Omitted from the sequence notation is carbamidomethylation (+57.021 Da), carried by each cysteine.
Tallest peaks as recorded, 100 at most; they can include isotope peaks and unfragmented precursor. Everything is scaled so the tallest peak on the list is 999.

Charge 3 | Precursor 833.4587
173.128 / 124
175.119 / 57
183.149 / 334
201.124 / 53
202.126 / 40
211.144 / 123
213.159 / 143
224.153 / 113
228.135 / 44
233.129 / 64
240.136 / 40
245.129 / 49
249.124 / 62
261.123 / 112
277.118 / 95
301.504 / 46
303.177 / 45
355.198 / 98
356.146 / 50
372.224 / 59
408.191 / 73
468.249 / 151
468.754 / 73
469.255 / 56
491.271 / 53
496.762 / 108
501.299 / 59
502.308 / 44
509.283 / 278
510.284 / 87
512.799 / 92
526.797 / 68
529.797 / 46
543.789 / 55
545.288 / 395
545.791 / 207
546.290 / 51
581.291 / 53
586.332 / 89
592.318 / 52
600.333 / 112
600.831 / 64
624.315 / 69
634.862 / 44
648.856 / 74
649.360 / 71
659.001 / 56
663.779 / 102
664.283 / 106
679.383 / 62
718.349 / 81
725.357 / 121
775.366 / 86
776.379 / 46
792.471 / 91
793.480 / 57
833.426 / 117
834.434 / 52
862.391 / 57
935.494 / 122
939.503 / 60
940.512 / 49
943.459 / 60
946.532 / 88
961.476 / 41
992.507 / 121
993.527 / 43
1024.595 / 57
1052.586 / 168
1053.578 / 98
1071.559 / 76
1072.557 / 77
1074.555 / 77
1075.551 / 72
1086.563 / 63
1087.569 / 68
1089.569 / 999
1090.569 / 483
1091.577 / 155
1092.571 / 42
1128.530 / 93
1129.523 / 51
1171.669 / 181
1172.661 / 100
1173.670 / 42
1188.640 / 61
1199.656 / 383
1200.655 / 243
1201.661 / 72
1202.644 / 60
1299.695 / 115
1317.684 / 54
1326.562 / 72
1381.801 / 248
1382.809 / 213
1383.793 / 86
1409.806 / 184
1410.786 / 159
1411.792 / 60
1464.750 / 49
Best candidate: IGPTGRPLPYFPIPGPLTDHGPAK
Confidence: confident
Mods: none; Molecular formula: C118H180N30O30; Calculated monoisotopic mass: 2497.3482 Da; Share of listed intensity explained: 66%; Protein match: ParA family protein (OGH68_07655, A0ABY6IHD8); Protein positions: 105-128; Observed mass: 2497.354 Da
Identified fragments: y4 = 372.224; y5 = 509.283; y6 = 624.315; y7 = 725.357; y9 = 935.494; y9++ = 468.249; y10 = 992.507; y10++ = 496.762; y11 = 1089.569; y11++ = 545.288; y12 = 1202.644; y13 = 1299.695; b7 = 679.383; b8 = 792.471; b10 = 1052.586; b10++ = 526.797; b11 = 1199.656; b11++ = 600.333; b12++ = 648.856; b13 = 1409.806; y2-NH3 = 201.124; y4-NH3 = 355.198; y11-H2O = 1071.559; a10 = 1024.595; a11 = 1171.669; a13 = 1381.801; int PL-CO = 183.149; int PL = 211.144; int PY-CO = 233.129; int FP = 245.129; int PY = 261.123; int PYF = 408.191; int PGPLTD = 581.291; y9++ isotope = 468.754; y9++ 2nd isotope = 469.255; y5 isotope = 510.284; y11++ isotope = 545.791; y11++ 2nd isotope = 546.290; b11++ isotope = 600.831; b12++ isotope = 649.360; b8 isotope = 793.480; y11-H2O isotope = 1072.557; y11 isotope = 1090.569; y11 2nd isotope = 1091.577; b11 isotope = 1200.655; b11 2nd isotope = 1201.661; a13 isotope = 1382.809

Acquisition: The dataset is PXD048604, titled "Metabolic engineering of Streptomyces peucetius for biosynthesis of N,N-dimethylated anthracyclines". The sample analysed here came from Streptomyces peucetius subsp. caesius. Proteolysis: trypsin. Instrument and fragmentation method: Q Exactive HF, HCD.